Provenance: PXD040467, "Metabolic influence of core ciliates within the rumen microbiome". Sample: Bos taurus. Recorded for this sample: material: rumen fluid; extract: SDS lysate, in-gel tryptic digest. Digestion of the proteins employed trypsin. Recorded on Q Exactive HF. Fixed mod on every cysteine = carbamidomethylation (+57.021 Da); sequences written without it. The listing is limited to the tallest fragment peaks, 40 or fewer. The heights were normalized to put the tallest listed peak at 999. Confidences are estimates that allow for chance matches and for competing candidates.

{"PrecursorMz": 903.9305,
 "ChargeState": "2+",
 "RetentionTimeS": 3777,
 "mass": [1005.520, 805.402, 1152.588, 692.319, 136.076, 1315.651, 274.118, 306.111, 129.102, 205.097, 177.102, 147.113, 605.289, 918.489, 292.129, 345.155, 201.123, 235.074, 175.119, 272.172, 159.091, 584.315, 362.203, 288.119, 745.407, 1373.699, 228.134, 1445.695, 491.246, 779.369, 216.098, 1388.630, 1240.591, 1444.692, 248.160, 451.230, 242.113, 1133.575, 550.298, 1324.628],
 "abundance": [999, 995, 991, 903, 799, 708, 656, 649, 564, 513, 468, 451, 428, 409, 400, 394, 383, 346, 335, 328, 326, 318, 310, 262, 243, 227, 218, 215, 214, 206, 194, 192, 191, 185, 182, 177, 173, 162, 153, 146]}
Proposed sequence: GFSAEYFSILSNENTK, 99%
Mods: none; Monoisotopic mass: 1805.8472 Da; Precursor error: -0.4 ppm; Share of listed intensity explained: 74%; Cleavages seen: 14 of 15; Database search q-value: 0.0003; Taxon: Bos taurus; Observed mass: 1805.846 Da; Stretches of unproven order: G1-F2
Matched peaks:
m/z 147.113: y1
m/z 248.160: y2
m/z 362.203: y3
m/z 491.246: y4
m/z 605.289: y5
m/z 692.319: y6
m/z 805.402: y7
m/z 918.489: y8
m/z 1005.520: y9
m/z 1152.588: y10
m/z 1315.651: y11
m/z 1444.692: y12
m/z 205.097: b2
m/z 292.129: b3
m/z 129.102: y1-H2O
m/z 451.230: y8-NH3^2
m/z 274.118: b3-H2O
m/z 345.155: b4-H2O
m/z 177.102: a2
m/z 201.123: int(SI)
m/z 216.098: int(NT)
m/z 288.119: int(SAE)
m/z 136.076: Imm-Y
m/z 1445.695: y12 13C